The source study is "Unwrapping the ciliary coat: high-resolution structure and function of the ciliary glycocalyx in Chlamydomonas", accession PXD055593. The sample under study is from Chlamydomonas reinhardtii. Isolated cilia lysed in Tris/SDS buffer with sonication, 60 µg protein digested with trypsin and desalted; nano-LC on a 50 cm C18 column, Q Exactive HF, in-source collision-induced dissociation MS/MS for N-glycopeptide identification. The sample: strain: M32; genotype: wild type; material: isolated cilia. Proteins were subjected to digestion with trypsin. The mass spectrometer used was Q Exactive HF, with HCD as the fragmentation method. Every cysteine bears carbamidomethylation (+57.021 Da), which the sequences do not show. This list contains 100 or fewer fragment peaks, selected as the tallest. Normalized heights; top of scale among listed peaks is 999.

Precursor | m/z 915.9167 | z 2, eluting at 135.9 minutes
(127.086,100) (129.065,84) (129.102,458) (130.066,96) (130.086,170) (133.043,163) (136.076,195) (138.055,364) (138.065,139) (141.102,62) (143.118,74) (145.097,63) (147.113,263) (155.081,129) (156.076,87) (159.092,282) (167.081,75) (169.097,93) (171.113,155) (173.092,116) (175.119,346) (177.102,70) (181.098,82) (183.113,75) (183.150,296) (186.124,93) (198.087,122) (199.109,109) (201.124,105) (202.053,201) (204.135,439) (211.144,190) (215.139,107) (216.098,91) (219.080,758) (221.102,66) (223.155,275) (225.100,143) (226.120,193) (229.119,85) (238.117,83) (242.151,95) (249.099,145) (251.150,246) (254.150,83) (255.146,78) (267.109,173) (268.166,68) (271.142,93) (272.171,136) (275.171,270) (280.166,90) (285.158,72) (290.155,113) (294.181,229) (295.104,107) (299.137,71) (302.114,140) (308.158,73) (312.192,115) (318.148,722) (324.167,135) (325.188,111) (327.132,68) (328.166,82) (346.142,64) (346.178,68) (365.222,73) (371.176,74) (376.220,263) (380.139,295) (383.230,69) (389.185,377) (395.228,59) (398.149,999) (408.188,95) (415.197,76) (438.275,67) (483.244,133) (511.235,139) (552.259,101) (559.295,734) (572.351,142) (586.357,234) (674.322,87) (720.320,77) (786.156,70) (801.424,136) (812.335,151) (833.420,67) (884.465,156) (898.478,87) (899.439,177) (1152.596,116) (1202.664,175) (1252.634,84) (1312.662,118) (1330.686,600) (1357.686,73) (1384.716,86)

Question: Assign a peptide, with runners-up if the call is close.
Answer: MEHLWDWSCPLTAGK
How sure: 99%
Alternatives: none

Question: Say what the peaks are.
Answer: 147.113 [y1]; 204.135 [y2]; 275.171 [y3]; 376.220 [y4]; 586.357 [y6]; 833.420 [y8]; 398.149 [b3]; 511.235 [b4]; 812.335 [b6]; 129.102 [y1-H2O]; 130.086 [y1-NH3]; 186.124 [y2-H2O]; 380.139 [b3-H2O]; 294.181 [internal PLT-H2O]; 312.192 [internal PLT]; 371.176 [internal CPL]; 383.230 [internal PLTA]; 415.197 [internal LWD]; 552.259 [internal HLWD]; 133.043 [C(cam) immonium]; 159.092 [W immonium]
Another precursor seems to contribute: AM(ox)VAIPTFTPIDGAAGGAR (2+), giving 175.119 [y1]; 219.080 [b2]; 318.148 [b3]; 389.185 [b4]; 559.295 [y7]; 674.322 [y8]; 884.465 [y10]; 1330.686 [y14]